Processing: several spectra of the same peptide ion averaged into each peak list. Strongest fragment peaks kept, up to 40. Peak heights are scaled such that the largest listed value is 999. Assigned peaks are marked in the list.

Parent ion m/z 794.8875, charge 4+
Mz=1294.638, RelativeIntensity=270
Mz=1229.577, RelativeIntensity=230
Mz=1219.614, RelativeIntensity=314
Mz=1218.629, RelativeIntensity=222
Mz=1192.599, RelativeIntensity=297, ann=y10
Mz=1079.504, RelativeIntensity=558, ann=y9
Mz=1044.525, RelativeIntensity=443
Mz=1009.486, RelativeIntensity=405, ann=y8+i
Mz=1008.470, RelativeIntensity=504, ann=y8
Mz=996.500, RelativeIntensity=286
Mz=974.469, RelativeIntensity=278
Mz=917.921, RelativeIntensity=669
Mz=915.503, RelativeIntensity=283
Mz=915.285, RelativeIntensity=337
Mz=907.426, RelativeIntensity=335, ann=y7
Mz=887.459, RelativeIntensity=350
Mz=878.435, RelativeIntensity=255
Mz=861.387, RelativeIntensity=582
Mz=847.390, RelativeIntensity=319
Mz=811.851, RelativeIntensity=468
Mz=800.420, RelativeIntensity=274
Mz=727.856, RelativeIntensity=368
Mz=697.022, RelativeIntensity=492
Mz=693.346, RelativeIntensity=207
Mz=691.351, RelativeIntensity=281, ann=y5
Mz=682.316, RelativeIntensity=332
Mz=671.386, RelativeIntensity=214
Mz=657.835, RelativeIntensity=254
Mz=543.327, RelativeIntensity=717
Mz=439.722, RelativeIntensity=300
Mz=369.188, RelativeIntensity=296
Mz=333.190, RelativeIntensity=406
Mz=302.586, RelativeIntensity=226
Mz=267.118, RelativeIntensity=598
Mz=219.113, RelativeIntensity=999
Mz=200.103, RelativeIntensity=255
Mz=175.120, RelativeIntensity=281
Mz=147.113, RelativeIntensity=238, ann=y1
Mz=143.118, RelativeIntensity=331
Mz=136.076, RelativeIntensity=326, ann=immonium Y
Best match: Q[-17.0265]DPELRYFPN[+0.9840]GGGAVANLTLATSESWRDK, probability 50%; alternatively Q[-17.0265]DPELRYFPNGGGAVAN[+0.9840]LTLATSESWRDK, probability 10%
The doubt is over which residue is modified.

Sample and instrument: This sample is of Escherichia coli origin. Frag. method: HCD.